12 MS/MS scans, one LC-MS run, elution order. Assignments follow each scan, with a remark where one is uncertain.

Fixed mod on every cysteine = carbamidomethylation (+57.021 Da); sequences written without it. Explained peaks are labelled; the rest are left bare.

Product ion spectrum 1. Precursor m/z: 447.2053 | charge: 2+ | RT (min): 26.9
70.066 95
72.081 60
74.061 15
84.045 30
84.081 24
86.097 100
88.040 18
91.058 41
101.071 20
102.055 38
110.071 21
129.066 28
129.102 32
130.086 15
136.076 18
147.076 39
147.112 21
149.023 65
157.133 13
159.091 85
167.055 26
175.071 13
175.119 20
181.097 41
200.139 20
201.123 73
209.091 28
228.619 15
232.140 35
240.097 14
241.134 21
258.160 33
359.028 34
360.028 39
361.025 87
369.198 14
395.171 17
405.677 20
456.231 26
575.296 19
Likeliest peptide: unknown

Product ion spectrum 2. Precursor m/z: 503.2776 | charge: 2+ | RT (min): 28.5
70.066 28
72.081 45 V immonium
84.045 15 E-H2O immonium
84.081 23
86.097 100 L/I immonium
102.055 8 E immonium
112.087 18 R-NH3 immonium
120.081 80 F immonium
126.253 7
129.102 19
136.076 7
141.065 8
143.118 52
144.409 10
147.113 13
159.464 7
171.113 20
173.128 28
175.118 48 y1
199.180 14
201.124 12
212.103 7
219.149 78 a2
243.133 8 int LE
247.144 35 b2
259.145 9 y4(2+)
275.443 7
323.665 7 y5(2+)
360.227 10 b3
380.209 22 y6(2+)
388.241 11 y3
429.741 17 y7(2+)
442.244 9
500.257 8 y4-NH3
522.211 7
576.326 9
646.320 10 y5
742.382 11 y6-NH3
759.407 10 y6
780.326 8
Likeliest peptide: FVLEEGRR
Confidence: probable, 90%
Not ruled out: -
Error: +0.3 ppm
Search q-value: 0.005
Order not shown by the fragments: G6-R7

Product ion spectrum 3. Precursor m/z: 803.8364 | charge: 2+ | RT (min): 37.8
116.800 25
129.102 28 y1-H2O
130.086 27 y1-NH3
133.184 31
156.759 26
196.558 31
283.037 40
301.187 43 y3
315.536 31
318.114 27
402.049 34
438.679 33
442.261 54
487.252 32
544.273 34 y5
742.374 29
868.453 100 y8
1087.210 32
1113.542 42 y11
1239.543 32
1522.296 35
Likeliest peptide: M(+15.99)ADCGGMPQVDQPGK
Confidence: possible, 50%
Not ruled out: MADCGGM(+15.99)PQVDQPGK (possible, 40%)
These differ only in where the modification sits.

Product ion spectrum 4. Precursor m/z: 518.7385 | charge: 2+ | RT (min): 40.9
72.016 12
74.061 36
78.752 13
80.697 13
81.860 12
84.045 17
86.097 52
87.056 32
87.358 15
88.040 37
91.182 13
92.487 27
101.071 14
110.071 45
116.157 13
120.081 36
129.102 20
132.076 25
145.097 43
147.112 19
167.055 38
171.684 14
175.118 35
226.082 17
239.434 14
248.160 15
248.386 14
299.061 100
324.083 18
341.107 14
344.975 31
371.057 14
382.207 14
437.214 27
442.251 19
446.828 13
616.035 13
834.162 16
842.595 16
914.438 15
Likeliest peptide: none found

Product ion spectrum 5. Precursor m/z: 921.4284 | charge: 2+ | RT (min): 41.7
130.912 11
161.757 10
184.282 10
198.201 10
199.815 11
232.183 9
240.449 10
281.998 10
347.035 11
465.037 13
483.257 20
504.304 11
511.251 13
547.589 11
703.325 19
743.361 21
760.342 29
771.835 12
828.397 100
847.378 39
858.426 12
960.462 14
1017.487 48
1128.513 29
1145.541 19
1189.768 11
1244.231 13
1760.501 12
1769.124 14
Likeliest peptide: not identified

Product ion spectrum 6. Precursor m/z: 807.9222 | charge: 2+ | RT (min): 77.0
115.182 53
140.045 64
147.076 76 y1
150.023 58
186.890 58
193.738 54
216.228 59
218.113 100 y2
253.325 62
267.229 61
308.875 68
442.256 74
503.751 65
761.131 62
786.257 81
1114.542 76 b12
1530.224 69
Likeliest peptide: TGNAGGRLACGVIGIAQ
Confidence: possible, 60%
Not ruled out: -

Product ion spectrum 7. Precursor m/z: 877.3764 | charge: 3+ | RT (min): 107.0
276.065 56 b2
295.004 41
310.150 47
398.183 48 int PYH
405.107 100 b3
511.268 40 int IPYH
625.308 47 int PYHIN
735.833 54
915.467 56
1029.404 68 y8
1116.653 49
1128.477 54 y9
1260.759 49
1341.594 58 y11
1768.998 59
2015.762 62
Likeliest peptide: CDEM(+15.99)GGIPYHINVVNYMNECAK
Confidence: possible, 60%
Not ruled out: -

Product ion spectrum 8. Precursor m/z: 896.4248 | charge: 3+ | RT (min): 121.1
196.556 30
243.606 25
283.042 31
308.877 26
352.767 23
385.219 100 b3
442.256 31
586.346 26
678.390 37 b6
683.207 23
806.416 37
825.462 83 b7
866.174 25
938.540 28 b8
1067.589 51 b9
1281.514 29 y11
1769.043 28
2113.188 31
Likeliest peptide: RLDPPVFIEPLEDCCVDEGADIK
Confidence: probable, 90%
Not ruled out: -
Error: -3.5 ppm
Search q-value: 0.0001
Order not shown by the fragments: R1-D3, P4-V6, P10-E12, D13-K23

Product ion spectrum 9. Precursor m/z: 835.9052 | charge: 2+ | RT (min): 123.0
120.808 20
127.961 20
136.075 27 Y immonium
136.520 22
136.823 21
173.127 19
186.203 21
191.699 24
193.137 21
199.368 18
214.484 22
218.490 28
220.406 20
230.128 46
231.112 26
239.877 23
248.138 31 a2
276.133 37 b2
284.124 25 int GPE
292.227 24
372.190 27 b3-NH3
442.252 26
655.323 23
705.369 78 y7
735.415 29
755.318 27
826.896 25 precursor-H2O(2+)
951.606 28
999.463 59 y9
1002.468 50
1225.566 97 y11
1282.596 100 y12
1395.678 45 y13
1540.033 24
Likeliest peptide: QFLGPEYMGAMASLR
Confidence: probable, 90%
Not ruled out: -
Error: +0.1 ppm
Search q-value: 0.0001
Order not shown by the fragments: Q1-F2, P5-E6, Y7-M8, G9-R15

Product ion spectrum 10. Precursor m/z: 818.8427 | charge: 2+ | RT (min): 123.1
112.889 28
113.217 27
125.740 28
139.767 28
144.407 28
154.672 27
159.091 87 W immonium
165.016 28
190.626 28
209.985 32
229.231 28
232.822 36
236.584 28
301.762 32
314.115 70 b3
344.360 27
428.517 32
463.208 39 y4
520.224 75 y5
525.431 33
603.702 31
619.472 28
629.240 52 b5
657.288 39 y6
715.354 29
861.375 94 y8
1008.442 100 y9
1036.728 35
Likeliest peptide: (-17.03)-QAMEWFGFHGGACR
Confidence: probable, 90%
Not ruled out: -
Error: -0.2 ppm
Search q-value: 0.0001
Order not shown by the fragments: Q1-M3, E4-W5, G7-F8, G11-R14

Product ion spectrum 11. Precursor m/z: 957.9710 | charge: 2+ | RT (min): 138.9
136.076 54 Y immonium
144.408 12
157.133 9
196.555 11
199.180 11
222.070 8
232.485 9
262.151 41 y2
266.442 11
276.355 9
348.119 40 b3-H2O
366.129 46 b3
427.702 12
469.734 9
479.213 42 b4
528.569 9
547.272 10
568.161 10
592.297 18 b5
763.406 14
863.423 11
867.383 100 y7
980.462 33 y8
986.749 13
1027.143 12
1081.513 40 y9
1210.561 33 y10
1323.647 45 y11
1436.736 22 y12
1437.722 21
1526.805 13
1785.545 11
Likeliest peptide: DSYLILETLPTEYDSR
Confidence: confident, 99%
Not ruled out: -
Error: +0.8 ppm
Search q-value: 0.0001
Order not shown by the fragments: D1-Y3, P10-D14, S15-R16

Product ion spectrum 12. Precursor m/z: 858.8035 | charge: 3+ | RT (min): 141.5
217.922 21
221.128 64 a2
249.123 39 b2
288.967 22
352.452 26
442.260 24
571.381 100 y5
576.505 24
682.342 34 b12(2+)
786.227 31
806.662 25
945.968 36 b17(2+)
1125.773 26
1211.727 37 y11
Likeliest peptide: TFEQLHATIGHQALDDILPTLLK
Confidence: possible, 60%
Not ruled out: -

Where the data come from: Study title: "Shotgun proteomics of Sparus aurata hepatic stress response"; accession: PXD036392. The origin of the sample is Sparus aurata. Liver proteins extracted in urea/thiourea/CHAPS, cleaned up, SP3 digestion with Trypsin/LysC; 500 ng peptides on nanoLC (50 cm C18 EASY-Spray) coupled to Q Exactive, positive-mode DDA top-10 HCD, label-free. Cleaved with trypsin. Spectra were acquired on Q Exactive.